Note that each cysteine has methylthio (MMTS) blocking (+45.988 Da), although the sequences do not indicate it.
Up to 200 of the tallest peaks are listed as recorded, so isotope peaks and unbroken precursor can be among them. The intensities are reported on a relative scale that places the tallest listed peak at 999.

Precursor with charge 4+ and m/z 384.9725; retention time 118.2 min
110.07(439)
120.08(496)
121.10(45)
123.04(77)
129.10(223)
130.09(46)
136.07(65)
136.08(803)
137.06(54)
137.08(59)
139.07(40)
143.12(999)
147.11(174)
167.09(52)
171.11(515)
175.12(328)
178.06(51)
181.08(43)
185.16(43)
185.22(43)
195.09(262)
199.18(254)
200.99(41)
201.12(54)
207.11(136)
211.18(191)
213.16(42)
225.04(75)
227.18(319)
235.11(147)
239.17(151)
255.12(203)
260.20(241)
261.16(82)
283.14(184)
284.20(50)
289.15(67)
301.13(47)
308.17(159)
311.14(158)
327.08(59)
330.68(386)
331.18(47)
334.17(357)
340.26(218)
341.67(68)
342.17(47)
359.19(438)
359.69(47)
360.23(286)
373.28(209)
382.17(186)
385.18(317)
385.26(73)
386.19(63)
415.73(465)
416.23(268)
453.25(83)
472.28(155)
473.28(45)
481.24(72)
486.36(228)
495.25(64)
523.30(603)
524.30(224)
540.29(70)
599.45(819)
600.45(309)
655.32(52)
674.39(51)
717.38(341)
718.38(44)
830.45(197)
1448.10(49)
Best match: VAYFLILGHYGKR [99%]
Mods: none
Chemical formula: C75H113N19O16
Theoretical neutral mass: 1535.8613 Da
Cleavages seen: 10 of 12
From protein: Very-long-chain enoyl-CoA reductase (TSC13, Q99190)
Taxon: Saccharomyces cerevisiae
Neutral mass: 1535.861 Da
Residues the ladder does not order: V1-A2, G11-K12
Fragment matches:
- 110.07: immonium H
- 120.08: immonium F
- 136.08: immonium Y
- 137.08: immonium Y+i
- 143.12: a2
- 167.09: GH-28 internal
- 171.11: b2
- 175.12: y1
- 195.09: GH internal
- 199.18: LI-28 internal
- 207.11: AY-28 internal
- 227.18: LI internal
- 235.11: AY internal
- 261.16: FL internal
- 284.20: ILG internal
- 301.13: HY internal
- 308.17: LGH internal
- 330.68: y5^2
- 331.18: y5^2+i
- 334.17: b3
- 340.26: LIL internal
- 359.19: y6^2
- 359.69: y6^2+i
- 360.23: y3
- 382.17: AYF internal
- 415.73: y7^2
- 416.23: y7^2+i
- 453.25: a4
- 472.28: y8^2
- 481.24: b4
- 523.30: y4
- 524.30: y4+i
- 717.38: y6
- 718.38: y6+i
- 830.45: y7

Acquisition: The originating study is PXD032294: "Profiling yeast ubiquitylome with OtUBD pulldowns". Derived from Saccharomyces cerevisiae. Recorded for this sample: material: whole cell lysate, affinity pulldown eluate; medium: YPD; time: mid-exponential phase. For digestion, trypsin was used. The experiment used Q Exactive as its mass spectrometer.